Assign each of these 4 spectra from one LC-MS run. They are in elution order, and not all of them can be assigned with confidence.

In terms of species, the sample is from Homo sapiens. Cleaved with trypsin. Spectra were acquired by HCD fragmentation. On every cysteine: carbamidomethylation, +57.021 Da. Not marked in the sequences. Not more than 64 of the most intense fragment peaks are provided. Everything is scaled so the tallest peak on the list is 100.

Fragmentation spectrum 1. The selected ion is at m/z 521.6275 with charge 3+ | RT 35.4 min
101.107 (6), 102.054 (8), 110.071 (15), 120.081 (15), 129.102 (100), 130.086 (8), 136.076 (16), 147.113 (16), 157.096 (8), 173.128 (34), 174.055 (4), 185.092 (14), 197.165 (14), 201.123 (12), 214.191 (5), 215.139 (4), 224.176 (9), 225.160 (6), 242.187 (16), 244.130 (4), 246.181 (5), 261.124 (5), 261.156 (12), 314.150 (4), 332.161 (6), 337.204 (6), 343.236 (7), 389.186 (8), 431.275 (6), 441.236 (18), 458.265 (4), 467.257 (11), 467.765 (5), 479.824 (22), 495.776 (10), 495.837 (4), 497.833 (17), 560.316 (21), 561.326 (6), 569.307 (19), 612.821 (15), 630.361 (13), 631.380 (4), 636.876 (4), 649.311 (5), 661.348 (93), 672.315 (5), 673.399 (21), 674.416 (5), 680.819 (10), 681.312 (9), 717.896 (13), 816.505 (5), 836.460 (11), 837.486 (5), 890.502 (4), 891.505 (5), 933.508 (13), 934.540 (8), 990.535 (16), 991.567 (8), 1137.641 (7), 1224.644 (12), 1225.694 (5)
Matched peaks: 147.113 (y1) | 431.275 (y3) | 560.316 (y4) | 673.399 (y5) | 337.204 (y5++) | 836.460 (y6) | 933.508 (y7) | 467.257 (y7++) | 990.535 (y8) | 495.776 (y8++) | 569.307 (y9++) | 1224.644 (y10) | 612.821 (y10++) | 661.348 (y11++) | 441.236 (y11+++) | 717.896 (y12++) | 242.187 (b2) | 630.361 (b6) | 129.102 (y1-H2O) | 130.086 (y1-NH3) | 224.176 (b2-H2O) | 225.160 (b2-NH3) | 101.107 (a1) | 214.191 (a2) | 157.096 (internal PS-CO) | 185.092 (internal PS) | 261.124 (internal PY) | 314.150 (internal PSF-H2O) | 332.161 (internal PSF) | 102.054 (imm E) | 120.081 (imm F) | 136.076 (imm Y)
Peptide call: KLPSFGPYLEQRK - near certain
Mods: none; Calculated mass: 1561.8617 Da; Taxon: Homo sapiens; Residues the ladder does not order: Q11-R12

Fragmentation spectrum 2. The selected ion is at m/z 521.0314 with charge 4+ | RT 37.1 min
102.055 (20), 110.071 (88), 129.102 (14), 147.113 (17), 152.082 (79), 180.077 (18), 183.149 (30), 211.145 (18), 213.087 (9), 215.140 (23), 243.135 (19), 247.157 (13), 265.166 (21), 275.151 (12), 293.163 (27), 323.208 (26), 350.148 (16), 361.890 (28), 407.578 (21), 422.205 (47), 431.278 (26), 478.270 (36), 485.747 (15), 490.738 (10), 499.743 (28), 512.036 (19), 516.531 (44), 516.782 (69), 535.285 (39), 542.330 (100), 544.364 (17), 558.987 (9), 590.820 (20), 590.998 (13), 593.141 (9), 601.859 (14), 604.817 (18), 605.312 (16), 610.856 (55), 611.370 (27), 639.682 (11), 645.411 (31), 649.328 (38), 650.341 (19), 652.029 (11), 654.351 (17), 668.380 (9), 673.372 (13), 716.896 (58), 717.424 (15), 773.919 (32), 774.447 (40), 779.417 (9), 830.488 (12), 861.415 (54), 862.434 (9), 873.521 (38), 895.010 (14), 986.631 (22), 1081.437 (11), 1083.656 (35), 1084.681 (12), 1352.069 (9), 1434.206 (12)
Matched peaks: 147.113 (y1) | 431.278 (y3) | 544.364 (y4) | 645.411 (y5) | 323.208 (y5++) | 774.447 (y6) | 873.521 (y7) | 1083.656 (y9) | 542.330 (y9++) | 361.890 (y9+++) | 610.856 (y10++) | 407.578 (y10+++) | 668.380 (y11++) | 716.896 (y12++) | 478.270 (y12+++) | 773.919 (y13++) | 180.077 (b1) | 293.163 (b2) | 422.205 (b3) | 535.285 (b4) | 649.328 (b5) | 861.415 (b7) | 499.743 (b8++) | 604.817 (b10++) | 654.351 (b11++) | 129.102 (y1-H2O) | 601.859 (y10-H2O++) | 275.151 (b2-H2O) | 490.738 (b8-H2O++) | 152.082 (a1) | 265.166 (a2) | 516.531 (prec-H2O++++) | 516.782 (prec-NH3++++) | 183.149 (internal PI-CO) | 211.145 (internal PI) | 213.087 (internal PD) | 215.140 (internal TL) | 243.135 (internal LE) | 350.148 (internal PDH) | 102.055 (imm E) | 110.071 (imm H)
Peptide call: (ac)-HLEINPDHPIVETLRQK - near certain
Mods: acetylation on the N-terminus; Calculated mass: 2080.1065 Da; Taxon: Homo sapiens; Residues the ladder does not order: P9-I10, R15-Q16

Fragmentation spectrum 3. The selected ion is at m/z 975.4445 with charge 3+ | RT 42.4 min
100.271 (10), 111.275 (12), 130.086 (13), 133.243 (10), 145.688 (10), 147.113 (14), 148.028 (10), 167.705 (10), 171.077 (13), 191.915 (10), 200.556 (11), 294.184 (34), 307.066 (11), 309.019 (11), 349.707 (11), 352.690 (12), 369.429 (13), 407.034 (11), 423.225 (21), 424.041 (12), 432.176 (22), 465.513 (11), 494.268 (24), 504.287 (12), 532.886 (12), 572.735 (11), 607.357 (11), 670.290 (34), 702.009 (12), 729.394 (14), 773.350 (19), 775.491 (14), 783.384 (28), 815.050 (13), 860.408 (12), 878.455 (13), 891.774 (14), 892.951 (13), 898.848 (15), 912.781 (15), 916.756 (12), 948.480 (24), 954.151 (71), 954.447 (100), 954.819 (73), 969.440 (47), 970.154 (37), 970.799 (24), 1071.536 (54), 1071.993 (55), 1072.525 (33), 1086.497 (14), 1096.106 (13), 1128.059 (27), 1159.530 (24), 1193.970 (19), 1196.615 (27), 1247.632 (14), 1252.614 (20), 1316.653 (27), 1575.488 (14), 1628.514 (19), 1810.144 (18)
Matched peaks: 147.113 (y1) | 294.184 (y2) | 423.225 (y3) | 494.268 (y4) | 607.357 (y5) | 1128.059 (y19++) | 432.176 (b5) | 670.290 (b7) | 783.384 (b8) | 1159.530 (b21++) | 130.086 (y1-NH3) | 171.077 (b2-H2O) | 969.440 (prec-H2O+++)
Peptide call: STAGDTHLGGEDFDNRM(ox)VNHFIAEFK - toss-up

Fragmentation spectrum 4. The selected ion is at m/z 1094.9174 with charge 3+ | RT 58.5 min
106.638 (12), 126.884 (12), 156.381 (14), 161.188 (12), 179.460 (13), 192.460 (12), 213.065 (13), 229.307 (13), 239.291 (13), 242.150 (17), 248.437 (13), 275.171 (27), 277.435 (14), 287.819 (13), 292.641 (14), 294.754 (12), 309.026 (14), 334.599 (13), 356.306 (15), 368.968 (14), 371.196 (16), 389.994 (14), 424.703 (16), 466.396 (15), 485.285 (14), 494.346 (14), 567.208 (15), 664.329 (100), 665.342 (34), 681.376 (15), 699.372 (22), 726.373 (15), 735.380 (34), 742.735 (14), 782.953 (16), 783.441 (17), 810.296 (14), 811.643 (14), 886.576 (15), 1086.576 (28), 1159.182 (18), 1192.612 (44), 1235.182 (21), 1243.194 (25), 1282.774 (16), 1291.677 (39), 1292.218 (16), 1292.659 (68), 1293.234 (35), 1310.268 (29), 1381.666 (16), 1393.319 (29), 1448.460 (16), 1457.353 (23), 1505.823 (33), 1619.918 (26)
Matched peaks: 275.171 (y2) | 664.329 (y5) | 735.380 (y6) | 242.150 (b3) | 371.196 (b4) | 699.372 (b7) | 681.376 (b13-H2O++)
Peptide call: GIAEQTVVTLRNPNAVLTLVDDNLAPEYQK with an M+1 precursor - toss-up; GIAEQTVVTLRNPN(deam)AVLTLVDDNLAPEYQK - long shot